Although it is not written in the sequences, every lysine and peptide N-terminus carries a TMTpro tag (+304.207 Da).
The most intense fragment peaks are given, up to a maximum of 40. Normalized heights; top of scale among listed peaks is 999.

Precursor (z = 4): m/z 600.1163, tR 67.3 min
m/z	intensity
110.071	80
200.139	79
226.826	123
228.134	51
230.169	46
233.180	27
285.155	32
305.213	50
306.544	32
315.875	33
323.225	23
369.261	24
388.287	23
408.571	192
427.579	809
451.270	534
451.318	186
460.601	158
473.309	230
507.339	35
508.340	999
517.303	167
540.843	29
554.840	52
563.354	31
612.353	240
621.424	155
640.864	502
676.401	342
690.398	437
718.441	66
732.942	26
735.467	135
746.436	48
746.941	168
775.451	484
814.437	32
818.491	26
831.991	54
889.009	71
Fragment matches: 451.318 y1, 508.340 y2, 621.424 y3, 735.467 y4, 369.261 b1^2+, 473.309 b3^2+, 315.875 b3^3+, 554.840 b4^2+, 612.353 b5^2+, 408.571 b5^3+, 640.864 b6^2+, 427.579 b6^3+, 690.398 b7^2+, 460.601 b7^3+, 746.941 b8^2+, 775.451 b9^2+, 517.303 b9^3+, 831.991 b10^2+, 889.009 b11^2+, 718.441 y4-NH3, 200.139 internal IN-CO, 228.134 internal IN, 285.155 internal GIN, 110.071 imm H, 305.213 intact tag
Proposed peptide: KAHYDGVLGINIGK [almost certain, 99%]
Elemental formula: C91[13C]21H184N22[15N]6O28; Theoretical neutral mass: 2396.4362 Da; Share of listed intensity explained: 80%; Bond coverage: 12 of 13

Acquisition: Enzyme used for proteolysis: trypsin. Instrument: Orbitrap Fusion Lumos.